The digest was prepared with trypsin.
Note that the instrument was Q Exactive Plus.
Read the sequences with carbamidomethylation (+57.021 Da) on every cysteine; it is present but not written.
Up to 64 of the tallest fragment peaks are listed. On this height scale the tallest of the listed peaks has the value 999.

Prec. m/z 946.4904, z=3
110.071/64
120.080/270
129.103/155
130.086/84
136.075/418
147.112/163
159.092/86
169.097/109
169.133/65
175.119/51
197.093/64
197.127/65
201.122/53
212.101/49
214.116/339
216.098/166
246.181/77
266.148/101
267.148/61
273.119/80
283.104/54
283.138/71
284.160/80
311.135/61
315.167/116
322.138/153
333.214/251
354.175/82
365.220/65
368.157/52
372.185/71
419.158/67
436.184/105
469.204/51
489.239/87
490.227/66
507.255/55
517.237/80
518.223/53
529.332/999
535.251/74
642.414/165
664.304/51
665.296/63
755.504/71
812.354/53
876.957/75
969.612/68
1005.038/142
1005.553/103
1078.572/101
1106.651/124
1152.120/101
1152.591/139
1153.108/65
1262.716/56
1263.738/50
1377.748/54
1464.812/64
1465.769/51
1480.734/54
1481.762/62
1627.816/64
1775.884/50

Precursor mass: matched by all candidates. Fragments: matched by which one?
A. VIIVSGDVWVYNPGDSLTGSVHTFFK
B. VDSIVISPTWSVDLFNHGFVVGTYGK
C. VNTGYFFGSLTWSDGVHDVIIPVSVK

Option C. Tally of matched b and y ions: 1 for A, 1 for B and 17 for C.

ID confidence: almost certain, 99%
Fragment annotation: y5 529.332, Imm-Y 136.075, b2 214.116, Imm-F 120.080, y3 333.214, int(NT) 216.098, y6 642.414, y1 147.112, y1-H2O 129.103, int(TGY) 322.138, y19^2 1005.038, y10 1106.651, b3 315.167, int(NTGY) 436.184, y20^2 1078.572, int(PVS-H2O) 266.148, y21^2 1152.120, Imm-W 159.092, y1-NH3 130.086, b4-H2O 354.175, int(PVS) 284.160, b5-H2O 517.237, int(NTG) 273.119, y2 246.181, b5 535.251, y7 755.504, b4 372.185, y9 969.612, int(PV-CO) 169.133, int(PV) 197.127, y14 1464.812, b2-NH3 197.093, Imm-H 110.071, b6-NH3 665.296, a5 507.255, y13 1377.748, int(SL) 201.122, b7-NH3 812.354, b5-NH3 518.223, int(GYF) 368.157, b6-H2O 664.304